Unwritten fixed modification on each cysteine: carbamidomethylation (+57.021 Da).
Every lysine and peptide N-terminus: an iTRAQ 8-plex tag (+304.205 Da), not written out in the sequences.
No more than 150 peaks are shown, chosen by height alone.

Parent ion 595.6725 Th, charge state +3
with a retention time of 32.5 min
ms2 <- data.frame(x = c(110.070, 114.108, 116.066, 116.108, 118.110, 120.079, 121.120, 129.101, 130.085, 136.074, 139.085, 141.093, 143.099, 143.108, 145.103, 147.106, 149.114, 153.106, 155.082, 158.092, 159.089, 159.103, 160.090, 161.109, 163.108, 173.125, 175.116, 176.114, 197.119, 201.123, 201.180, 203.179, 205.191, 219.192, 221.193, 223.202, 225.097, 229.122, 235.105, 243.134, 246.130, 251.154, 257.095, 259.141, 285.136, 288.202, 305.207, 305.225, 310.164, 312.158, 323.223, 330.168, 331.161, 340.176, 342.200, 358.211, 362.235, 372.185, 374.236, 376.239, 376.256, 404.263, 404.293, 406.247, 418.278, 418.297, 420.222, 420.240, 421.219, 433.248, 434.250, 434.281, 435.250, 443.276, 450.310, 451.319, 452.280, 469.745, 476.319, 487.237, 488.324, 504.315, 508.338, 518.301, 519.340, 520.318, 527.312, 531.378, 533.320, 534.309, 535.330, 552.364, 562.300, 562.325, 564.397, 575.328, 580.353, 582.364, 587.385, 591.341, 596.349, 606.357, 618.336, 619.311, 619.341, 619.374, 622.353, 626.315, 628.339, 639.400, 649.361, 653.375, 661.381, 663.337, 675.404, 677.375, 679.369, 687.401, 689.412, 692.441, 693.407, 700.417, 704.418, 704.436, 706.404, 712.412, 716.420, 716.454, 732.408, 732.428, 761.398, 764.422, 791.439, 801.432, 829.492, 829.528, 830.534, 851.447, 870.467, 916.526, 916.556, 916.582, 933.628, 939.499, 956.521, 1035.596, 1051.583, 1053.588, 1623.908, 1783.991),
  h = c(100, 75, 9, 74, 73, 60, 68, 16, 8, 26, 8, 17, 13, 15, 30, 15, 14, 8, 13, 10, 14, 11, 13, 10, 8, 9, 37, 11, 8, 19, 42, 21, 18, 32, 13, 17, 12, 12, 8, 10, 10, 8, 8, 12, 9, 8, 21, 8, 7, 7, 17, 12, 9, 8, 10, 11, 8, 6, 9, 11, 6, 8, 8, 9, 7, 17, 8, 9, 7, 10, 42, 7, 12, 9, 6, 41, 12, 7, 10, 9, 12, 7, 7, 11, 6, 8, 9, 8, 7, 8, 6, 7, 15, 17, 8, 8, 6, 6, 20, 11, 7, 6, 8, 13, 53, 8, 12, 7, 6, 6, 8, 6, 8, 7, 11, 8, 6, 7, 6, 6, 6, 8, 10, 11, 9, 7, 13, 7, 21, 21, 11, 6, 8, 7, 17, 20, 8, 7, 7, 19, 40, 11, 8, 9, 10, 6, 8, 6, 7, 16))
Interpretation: EQGIHSLEVLVTR, very high
PTMs: only the fixed ones | Chemical formula: C71[13C]7H133N22[15N]O24 | Cleavages seen: 10 of 12 | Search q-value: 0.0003 | From protein: Caseinolytic mitochondrial matrix peptidase chaperone subunit B (CLPB, A0ABI7YLT9) | Residues: 207-219 | Taxon: Felis catus | Order not shown by the fragments: L10-T12
What each peak is: y1 +R at 175.12 | y4 +LVT at 488.32 | y5 +V at 587.39 | y6 +E at 716.42 | y7 +L at 829.53 | y8 +S at 916.56 | y9^2 +H at 527.31 | b1 +E at 434.25 | b2 +Q at 562.33 | b3 +G at 619.34 | b4 +I at 732.43 | b6 +HS at 956.52 | b9^2 +LEV at 649.36 | y1-NH3 at 158.09 | y2-NH3 at 259.14 | y3-NH3 at 358.21 | y9-H2O at 1035.60 | y9-H2O^2 at 518.30 | y10-NH3^2 at 575.33 | b6-NH3 at 939.50 | b7-H2O at 1051.58 | a2 at 534.31 | a3 at 591.34 | a4 at 704.44 | SLE-H2O internal at 312.16 | SLE internal at 330.17 | imm(H) at 110.07 | reporter at 114.11 | reporter at 116.11 | reporter at 118.11 | reporter at 121.12 | b1 M+1 at 435.25 | y7 M+1 at 830.53

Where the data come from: The material is from Felis catus. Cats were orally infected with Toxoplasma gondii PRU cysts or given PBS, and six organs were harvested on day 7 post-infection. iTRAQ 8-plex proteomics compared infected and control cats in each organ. Tissue lysed in urea/thiourea, trypsin digestion, 8-plex iTRAQ labelling, SCX into 20 fractions, nanoLC on C18, TripleTOF 5600 data-dependent acquisition. Recorded for this sample: time: 7 days post-infection. The proteins were cleaved with trypsin. Recorded on TripleTOF 5600.